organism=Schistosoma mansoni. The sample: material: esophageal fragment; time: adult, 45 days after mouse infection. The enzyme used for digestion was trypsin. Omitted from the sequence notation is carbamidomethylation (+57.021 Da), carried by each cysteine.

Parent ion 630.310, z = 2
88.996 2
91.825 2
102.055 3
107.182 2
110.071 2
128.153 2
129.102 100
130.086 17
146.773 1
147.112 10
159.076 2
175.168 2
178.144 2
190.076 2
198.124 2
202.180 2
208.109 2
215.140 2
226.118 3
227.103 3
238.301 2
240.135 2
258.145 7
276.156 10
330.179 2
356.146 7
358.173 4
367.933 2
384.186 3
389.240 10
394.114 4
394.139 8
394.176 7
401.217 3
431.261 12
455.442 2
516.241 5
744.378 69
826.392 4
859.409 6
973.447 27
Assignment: ASKNDPEELEK
Assignment confidence: very high, 99%
Mods: none
Molecular formula: C52H86N14O22
Matched intensity: 80%
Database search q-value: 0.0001
Residues whose order the peaks leave open: A1-S2, P6-E8
Ion assignments: 147.112 = y1 | 276.156 = y2 | 389.240 = y3 | 744.378 = y6 | 859.409 = y7 | 973.447 = y8 | 159.076 = b2 | 401.217 = b4 | 516.241 = b5 | 129.102 = y1-H2O | 130.086 = y1-NH3 | 258.145 = y2-H2O | 384.186 = b4-NH3 | 227.103 = int PE | 330.179 = int SKN | 356.146 = int PEE | 358.173 = int KND | 102.055 = E immonium